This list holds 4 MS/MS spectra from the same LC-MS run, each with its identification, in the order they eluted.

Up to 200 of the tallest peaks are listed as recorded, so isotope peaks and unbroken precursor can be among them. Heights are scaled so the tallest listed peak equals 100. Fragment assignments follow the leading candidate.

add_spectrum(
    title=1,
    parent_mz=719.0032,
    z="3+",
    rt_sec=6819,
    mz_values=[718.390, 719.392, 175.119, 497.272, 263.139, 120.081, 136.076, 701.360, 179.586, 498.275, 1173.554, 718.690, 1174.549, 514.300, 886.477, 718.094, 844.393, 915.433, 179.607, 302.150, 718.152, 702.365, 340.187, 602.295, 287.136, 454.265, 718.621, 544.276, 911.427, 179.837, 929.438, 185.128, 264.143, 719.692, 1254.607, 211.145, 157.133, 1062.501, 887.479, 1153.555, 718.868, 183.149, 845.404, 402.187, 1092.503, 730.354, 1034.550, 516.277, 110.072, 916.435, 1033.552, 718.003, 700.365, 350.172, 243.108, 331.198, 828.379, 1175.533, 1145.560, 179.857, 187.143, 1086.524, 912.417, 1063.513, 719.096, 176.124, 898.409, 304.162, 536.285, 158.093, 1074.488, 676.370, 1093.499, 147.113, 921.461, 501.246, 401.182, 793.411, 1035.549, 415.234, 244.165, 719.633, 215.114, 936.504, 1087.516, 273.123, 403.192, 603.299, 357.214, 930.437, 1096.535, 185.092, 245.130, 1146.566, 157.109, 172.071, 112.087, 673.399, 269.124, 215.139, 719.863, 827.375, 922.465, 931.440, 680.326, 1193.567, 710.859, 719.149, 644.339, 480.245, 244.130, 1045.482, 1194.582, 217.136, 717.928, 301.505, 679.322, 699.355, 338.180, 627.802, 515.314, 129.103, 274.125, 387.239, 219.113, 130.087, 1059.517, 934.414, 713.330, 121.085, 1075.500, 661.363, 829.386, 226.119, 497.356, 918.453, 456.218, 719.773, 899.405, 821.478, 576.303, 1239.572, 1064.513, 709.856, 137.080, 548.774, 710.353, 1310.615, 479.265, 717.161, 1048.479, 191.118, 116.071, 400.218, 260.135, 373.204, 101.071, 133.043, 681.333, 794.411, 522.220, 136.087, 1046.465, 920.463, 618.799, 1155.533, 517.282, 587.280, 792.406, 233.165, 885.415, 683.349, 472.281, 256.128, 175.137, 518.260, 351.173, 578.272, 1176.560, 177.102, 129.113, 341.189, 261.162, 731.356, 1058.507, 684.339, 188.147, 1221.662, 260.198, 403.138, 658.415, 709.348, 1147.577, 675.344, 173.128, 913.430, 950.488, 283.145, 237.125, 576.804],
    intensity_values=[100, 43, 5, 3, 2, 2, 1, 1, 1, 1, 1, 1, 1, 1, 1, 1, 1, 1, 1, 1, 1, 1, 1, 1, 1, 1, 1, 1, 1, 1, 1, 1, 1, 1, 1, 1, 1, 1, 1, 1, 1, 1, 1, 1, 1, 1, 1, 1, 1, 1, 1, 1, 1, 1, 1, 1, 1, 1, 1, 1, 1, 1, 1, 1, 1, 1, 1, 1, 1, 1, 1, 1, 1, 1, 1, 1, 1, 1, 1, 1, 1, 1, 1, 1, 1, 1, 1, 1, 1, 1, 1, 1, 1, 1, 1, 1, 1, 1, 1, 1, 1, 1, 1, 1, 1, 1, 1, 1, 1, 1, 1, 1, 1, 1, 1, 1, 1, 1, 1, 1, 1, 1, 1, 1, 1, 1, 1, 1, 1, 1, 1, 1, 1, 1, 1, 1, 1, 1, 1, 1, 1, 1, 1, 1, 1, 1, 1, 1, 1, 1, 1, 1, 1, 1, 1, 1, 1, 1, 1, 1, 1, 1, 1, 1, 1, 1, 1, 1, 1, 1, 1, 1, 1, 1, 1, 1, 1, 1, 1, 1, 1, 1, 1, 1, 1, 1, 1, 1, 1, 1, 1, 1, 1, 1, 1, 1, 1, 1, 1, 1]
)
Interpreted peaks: y1 +R (175.119); y2 +Y (338.180); y3 +Y (501.246); y4 +T (602.295); y5 +Q (730.354); y6 +N (844.393); y7 +A (915.433); y8 +F (1062.501); b5 (536.285); b6 +Y (699.355); b6++ (350.172); b7 +E (828.379); b8 +T (929.438); b9 +Y (1092.503); b10 +F (1239.572); b11 +A (1310.615); b14++ +NQT (827.375); y1-H2O (157.109); y1-NH3 (158.093); y5-NH3 (713.330); y7-NH3 (898.409); y8-NH3 (1045.482); b8-H2O (911.427); b8-H2O++ (456.218); b9-H2O (1074.488); Q immonium (101.071); H immonium (110.072); R-NH3 immonium (112.087); F immonium (120.081); R immonium (129.113); Y immonium (136.076); F immonium isotope (121.085); Y immonium isotope (137.080); y1 isotope (176.124); y4 isotope (603.299); y5 isotope (731.356); b7 isotope (829.386); y7-NH3 isotope (899.405); y7 isotope (916.435); b8 isotope (930.437); b8 2nd isotope (931.440); y8 isotope (1063.513); y8 2nd isotope (1064.513); b9-H2O isotope (1075.500); b9 isotope (1093.499)
Likeliest peptide: LVDHAYETYFANQTYYR isolated at M+1 (near certain, 99%)

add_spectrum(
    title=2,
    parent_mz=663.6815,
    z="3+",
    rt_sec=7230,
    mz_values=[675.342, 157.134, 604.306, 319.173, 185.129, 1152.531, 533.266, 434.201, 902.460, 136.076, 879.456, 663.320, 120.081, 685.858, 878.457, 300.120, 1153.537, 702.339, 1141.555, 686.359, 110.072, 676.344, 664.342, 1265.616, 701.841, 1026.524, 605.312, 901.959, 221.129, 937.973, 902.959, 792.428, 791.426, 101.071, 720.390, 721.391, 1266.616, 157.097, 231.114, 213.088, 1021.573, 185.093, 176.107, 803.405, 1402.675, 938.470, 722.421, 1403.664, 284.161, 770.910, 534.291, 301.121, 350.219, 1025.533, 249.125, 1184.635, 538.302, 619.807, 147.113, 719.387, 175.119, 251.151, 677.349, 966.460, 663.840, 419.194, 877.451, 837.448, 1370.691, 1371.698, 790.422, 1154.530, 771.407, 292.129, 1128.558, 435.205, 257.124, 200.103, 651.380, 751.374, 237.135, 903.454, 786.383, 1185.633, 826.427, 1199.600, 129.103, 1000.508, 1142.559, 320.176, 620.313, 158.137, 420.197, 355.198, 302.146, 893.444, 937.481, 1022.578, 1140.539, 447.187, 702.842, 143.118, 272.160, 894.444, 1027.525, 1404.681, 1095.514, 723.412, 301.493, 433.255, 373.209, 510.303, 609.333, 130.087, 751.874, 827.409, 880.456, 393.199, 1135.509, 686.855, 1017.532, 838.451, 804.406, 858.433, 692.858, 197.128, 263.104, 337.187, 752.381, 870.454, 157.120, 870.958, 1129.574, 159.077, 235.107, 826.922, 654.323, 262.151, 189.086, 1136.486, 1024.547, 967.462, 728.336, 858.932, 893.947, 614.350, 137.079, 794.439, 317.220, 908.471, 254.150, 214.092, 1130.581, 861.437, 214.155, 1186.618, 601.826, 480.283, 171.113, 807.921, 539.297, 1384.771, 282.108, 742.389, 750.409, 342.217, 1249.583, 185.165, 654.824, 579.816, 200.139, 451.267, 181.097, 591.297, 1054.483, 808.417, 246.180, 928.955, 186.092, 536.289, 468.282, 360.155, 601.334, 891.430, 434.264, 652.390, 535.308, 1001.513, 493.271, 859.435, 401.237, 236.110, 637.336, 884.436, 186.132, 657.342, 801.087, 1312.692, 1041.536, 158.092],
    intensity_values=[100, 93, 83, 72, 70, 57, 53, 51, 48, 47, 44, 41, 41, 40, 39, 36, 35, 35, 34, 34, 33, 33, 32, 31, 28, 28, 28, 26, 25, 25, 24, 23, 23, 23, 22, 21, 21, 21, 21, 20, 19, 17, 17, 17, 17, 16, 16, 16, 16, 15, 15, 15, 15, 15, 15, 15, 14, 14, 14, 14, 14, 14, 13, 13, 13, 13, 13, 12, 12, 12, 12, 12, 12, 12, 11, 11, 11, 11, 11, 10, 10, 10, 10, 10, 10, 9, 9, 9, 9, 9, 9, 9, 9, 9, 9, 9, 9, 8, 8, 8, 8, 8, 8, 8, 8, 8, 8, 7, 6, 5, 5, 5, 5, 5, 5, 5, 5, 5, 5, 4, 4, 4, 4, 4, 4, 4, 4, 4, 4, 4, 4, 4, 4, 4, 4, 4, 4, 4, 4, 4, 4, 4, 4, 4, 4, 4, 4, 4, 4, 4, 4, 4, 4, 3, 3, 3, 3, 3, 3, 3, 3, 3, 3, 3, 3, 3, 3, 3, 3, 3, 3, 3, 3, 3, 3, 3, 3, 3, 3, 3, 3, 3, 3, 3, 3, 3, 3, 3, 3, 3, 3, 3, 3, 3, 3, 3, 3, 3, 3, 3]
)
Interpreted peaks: y1 +R (175.119); y3 +SG (319.173); y4 +D (434.201); y5 +V (533.266); y6 +A (604.306); y7 +A (675.342); y8 +Q (803.405); y9 +Y (966.460); y10 +E (1095.514); y11 +G (1152.531); y12 +L (1265.616); y13 +H (1402.675); y13++ (701.841); y14++ +V (751.374); y15++ +L (807.921); y16++ +T (858.433); y17++ +S (901.959); y18++ +A (937.481); b2 +LA (185.129); b3 +S (272.160); b4 +T (373.209); b7 +LVH (722.421); b10 +LGE (1021.573); b11 +Y (1184.635); b12 +Q (1312.692); b17++ (878.457); y1-NH3 (158.092); y3-NH3 (302.146); y8-NH3 (786.383); y8-H2O++ (393.199); y11-NH3 (1135.509); y17-NH3++ (893.444); y18-NH3++ (928.955); b3-H2O (254.150); b4-H2O (355.198); b5-H2O (468.282); b16-NH3++ (826.427); a2 (157.134); prec-NH3+++ (657.342); internal-LG-CO (143.118); internal-AS (159.077); internal-LG (171.113); internal-ST (189.086); internal-QA (200.103); internal-VH (237.135); internal-HL (251.151); internal-YQ (292.129); internal-LVH (350.219); internal-TLVH (451.267); Q immonium (101.071); H immonium (110.072); Y immonium (136.076); Y immonium isotope (137.079); a2 isotope (158.137); b2 isotope (186.132); y3 isotope (320.176); y4 isotope (435.205); y6 isotope (605.312); y7 isotope (676.344); y7 2nd isotope (677.349); y13++ isotope (702.339); y13++ 2nd isotope (702.842); y14++ isotope (751.874); y14++ 2nd isotope (752.381); y8 isotope (804.406); y15++ isotope (808.417); b16-NH3++ isotope (826.922); y16++ isotope (858.932); y16++ 2nd isotope (859.435); y17-NH3++ isotope (893.947); y17-NH3++ 2nd isotope (894.444); y17++ isotope (902.460); y17++ 2nd isotope (902.959); y17++ 3rd isotope (903.454); y9 isotope (967.462); b10 isotope (1022.578); y11 isotope (1153.537); y11 2nd isotope (1154.530); b11 isotope (1185.633); y12 isotope (1266.616)
Likeliest peptide: LASTLVHLGEYQAAVDSGR isolated at M+2 (near certain, 99%)

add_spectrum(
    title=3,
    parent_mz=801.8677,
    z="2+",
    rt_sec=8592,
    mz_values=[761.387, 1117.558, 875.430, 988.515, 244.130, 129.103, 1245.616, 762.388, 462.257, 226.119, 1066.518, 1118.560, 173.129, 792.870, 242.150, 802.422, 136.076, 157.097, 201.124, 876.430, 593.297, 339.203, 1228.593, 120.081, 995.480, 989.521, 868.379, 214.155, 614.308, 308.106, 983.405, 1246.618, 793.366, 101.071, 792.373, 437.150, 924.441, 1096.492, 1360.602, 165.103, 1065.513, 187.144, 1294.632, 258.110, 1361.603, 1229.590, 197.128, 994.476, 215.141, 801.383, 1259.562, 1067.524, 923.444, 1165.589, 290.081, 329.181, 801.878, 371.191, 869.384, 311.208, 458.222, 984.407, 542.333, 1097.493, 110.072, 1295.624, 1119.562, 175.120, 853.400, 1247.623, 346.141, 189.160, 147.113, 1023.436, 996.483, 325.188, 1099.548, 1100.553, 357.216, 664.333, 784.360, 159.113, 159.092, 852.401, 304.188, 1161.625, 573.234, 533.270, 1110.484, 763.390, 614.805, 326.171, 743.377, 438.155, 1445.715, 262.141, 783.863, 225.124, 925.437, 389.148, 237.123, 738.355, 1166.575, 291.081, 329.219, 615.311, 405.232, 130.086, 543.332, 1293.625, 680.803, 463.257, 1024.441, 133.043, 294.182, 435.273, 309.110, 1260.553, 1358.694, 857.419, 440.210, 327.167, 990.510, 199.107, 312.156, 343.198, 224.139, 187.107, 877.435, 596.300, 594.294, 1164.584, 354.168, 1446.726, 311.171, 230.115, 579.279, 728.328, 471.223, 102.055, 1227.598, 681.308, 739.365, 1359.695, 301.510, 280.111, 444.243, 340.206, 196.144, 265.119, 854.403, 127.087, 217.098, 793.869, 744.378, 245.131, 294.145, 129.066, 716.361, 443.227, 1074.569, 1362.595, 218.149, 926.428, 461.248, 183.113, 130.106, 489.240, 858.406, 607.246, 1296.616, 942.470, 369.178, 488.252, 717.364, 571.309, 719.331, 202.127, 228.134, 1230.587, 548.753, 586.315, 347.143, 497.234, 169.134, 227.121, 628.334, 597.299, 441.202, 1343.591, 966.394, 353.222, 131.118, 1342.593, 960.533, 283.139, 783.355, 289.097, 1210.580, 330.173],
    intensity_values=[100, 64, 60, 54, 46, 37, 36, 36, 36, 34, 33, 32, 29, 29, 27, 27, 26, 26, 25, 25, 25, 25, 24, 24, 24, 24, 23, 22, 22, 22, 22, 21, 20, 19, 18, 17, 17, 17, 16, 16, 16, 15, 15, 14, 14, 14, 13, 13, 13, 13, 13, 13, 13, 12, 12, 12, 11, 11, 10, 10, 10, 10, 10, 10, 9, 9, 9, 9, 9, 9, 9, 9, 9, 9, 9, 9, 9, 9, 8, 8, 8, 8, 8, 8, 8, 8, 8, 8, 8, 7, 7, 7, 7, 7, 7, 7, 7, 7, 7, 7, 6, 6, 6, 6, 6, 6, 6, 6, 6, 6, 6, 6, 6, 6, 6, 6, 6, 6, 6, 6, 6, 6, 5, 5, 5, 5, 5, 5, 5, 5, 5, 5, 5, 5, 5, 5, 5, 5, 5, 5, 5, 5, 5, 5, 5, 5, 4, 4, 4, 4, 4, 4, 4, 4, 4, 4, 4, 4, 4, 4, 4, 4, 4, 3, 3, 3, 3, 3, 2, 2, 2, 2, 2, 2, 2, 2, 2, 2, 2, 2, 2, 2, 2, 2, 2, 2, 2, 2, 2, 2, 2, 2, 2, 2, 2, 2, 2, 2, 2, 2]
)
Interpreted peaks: y1 +R (175.120); y3 +IF (435.273); y6 +GMD (738.355); y7 +N (852.401); y8 +A (923.444); y9 +A (994.476); y10 +A (1065.513); y10++ (533.270); y11 +V (1164.584); y12 +E (1293.625); b2 +FC[+57.0215] (308.106); b3 +E (437.150); b5 +VA (607.246); a2 (280.111); E immonium (102.055); F immonium (120.081); C(cam) immonium (133.043); b2 isotope (309.110); b3 isotope (438.155); y6 isotope (739.365); y7 isotope (853.400); y7 2nd isotope (854.403); y8 isotope (924.441); y8 2nd isotope (925.437); y9 isotope (995.480); y9 2nd isotope (996.483); y10 isotope (1066.518); y10 2nd isotope (1067.524); y11 isotope (1165.589); y12 isotope (1294.632); y12 2nd isotope (1295.624)
Likeliest peptide: FC[+57.0215]EVAAANGMDIFR isolated at M+2 (very likely, 90%)

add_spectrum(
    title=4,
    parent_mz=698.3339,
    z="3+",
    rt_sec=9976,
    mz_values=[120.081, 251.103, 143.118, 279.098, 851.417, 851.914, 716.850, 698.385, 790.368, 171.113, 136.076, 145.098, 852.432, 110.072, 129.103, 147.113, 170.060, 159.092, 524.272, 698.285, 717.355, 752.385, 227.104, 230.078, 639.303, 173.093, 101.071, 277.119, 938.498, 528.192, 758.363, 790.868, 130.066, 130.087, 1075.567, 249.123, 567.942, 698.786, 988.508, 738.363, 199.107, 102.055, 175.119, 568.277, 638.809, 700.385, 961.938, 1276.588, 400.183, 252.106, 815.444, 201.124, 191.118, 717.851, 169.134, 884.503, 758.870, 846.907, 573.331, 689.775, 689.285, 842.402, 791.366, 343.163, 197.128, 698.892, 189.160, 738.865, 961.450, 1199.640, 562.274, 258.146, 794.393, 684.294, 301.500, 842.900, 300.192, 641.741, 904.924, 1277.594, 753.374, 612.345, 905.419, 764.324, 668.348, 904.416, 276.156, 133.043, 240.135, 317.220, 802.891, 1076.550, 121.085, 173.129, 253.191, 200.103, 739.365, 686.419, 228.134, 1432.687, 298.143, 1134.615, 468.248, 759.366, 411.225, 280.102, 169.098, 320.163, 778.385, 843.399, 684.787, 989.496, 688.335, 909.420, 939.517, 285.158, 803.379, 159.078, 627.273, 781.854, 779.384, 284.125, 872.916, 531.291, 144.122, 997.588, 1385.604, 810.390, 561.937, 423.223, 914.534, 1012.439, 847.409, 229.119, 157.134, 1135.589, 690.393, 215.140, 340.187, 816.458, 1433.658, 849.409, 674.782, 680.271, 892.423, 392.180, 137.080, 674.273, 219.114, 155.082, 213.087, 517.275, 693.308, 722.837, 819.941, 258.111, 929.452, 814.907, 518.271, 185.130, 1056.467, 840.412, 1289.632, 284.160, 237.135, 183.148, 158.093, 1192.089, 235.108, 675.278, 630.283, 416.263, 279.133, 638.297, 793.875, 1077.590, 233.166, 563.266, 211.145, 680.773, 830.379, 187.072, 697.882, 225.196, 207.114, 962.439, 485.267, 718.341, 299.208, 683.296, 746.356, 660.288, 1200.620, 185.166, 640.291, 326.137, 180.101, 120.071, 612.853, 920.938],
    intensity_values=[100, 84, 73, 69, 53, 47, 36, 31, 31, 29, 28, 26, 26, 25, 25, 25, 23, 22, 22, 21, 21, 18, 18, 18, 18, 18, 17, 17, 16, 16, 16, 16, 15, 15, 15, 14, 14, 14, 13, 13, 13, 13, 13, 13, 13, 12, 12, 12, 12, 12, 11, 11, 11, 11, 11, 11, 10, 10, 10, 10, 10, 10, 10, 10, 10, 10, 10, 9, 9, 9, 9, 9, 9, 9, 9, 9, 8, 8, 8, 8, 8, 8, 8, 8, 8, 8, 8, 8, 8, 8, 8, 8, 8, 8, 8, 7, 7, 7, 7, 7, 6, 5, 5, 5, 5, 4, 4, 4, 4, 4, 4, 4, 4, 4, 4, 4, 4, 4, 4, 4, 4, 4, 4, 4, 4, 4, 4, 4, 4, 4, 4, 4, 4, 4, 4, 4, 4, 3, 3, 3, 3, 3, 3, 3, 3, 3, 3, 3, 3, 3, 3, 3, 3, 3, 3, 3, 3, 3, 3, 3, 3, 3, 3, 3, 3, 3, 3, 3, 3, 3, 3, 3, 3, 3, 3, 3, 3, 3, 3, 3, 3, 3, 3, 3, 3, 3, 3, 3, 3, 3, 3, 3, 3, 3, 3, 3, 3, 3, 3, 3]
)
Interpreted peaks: y1 +K (147.113); y2 +E (276.156); y3 +F (423.223); y4 +T (524.272); y5 +D (639.303); y6 +L (752.385); y8 +HV (988.508); y10 +C[+57.0215]Q (1276.588); y10++ (638.809); y11++ +V (688.335); y12 +G (1432.687); y12++ (716.850); y13++ +M[+15.9949] (790.368); y14++ +L (846.907); y15++ +D (904.416); y16++ +N (961.450); b2 +GL (171.113); b3 +N (285.158); b4 +D (400.183); y1-H2O (129.103); y1-NH3 (130.087); y2-H2O (258.146); y2-NH3++ (130.066); y10-NH3++ (630.283); y13-CH4SO++ (758.363); y13-NH3++ (781.854); y14-CH4SO++ (814.907); b13-H2O++ (718.341); a2 (143.118); internal-LND (343.163); Q immonium (101.071); E immonium (102.055); H immonium (110.072); F immonium (120.081); C(cam) immonium (133.043); F immonium isotope (121.085); a2 isotope (144.122); y12++ isotope (717.355); y12++ 2nd isotope (717.851); y13-CH4SO++ isotope (758.870); y13-CH4SO++ 2nd isotope (759.366); y13++ isotope (790.868); y13++ 2nd isotope (791.366); y14++ isotope (847.409); y15++ isotope (904.924); y15++ 2nd isotope (905.419); y10 isotope (1277.594)
Likeliest peptide: GLNDLM[+15.9949]GVC[+57.0215]QHVLDTFEK isolated at M+1 (near certain, 99%)

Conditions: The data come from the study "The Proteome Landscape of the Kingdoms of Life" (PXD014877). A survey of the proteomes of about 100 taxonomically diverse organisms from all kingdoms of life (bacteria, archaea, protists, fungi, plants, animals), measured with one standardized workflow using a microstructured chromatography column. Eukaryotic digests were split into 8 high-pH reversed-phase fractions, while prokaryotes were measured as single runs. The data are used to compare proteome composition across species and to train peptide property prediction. Conditions of this sample: organism: Gallus gallus; fraction: high-pH fraction 7. The digest was prepared with trypsin. The peptide ions were fragmented by HCD; the mass spectrometer was Q Exactive.